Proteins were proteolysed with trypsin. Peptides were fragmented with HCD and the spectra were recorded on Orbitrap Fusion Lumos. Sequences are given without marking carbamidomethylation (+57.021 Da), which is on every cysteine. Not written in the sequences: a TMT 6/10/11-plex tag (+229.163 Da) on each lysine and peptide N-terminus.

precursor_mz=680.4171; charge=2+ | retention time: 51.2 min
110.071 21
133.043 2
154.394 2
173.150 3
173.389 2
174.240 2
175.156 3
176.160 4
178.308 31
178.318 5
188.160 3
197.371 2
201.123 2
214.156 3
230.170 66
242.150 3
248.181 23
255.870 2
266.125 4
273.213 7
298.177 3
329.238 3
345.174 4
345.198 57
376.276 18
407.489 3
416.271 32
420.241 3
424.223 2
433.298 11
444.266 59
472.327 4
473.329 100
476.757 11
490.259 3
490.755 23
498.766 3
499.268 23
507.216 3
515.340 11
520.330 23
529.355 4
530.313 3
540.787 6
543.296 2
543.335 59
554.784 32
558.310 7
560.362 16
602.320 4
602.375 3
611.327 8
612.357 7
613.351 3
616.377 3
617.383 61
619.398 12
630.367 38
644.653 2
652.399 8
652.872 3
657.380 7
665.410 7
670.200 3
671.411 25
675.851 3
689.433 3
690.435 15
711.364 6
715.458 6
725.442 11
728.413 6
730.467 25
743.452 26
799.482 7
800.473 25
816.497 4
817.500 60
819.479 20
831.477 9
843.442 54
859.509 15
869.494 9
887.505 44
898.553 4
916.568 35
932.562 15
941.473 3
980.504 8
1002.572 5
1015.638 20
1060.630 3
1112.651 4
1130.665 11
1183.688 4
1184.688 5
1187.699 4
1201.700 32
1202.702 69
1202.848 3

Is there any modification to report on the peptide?
No modifications to list.

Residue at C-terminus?
K, that is, lysine.

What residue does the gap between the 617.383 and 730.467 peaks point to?
Taking the difference yields 113.084, in agreement with leucine or isoleucine (L/I), residue mass 113.084.

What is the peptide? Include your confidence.
DVVSLGSPK - almost certain, 99%

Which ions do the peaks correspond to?
ion	m/z
y1 +K	376.28
y2 +P	473.33
y3 +S	560.36
y4 +G	617.38
y5 +L	730.47
y6 +S	817.50
y7 +V	916.57
y8 +V	1015.64
b1 +D	345.20
b2 +V	444.27
b3 +V	543.34
b4 +S	630.37
b5 +L	743.45
b6 +G	800.47
b7 +S	887.51
y6-H2O	799.48
y7-H2O	898.55
b4-H2O	612.36
b5-H2O	725.44
b7-H2O	869.49
a2	416.27
a3	515.34
a4	602.38
a5	715.46
a7	859.51
prec-H2O++	671.41
SL internal	201.12
intact tag	230.17

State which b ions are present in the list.
b1, b2, b3, b4, b5, b6 and b7.